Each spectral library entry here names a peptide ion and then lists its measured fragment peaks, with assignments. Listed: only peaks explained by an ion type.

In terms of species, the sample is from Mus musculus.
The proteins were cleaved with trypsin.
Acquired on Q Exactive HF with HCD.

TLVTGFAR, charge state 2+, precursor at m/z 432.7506
120.081 22 imm. F
131.081 2 internal-TG-CO
158.093 4 y(1)-NH3+
159.077 2 internal-TG
173.129 3 internal-VT-CO
175.119 25 y(1)+
177.103 2 internal-GF-CO
183.113 2 internal-VT-H2O
187.144 100 a(2)+
201.123 4 internal-VT
205.097 2 internal-GF
215.139 30 b(2)+
229.130 3 y(2)-NH3+
306.146 3 internal-TGF
377.180 2 internal-TGFA
450.246 12 y(4)+
551.294 32 y(5)+
633.330 2 y(6)-NH3+
650.362 43 y(6)+
763.443 2 y(7)+
Confidence in the match: secure, 99%

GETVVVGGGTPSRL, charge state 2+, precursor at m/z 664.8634
159.077 10 a(2)+
187.072 21 b(2)+
216.097 7 internal-GGT
270.108 60 b(3)-H2O+
282.180 6 internal-TVV-H2O
286.140 11 internal-TPS
288.119 35 b(3)+
300.192 9 internal-TVV
343.161 7 internal-GTPS
369.177 45 b(4)-H2O+
387.188 25 b(4)+
455.263 10 y(4)-NH3+
458.261 9 a(5)+
468.247 17 b(5)-H2O+
472.288 18 y(4)+
486.257 12 b(5)+
630.359 9 y(6)+
687.379 23 y(7)+
726.396 5 y(8)-H2O+
727.377 5 y(8)-NH3+
744.400 100 y(8)+
843.469 81 y(9)+
942.538 46 y(10)+
Confidence in the match: secure, 99%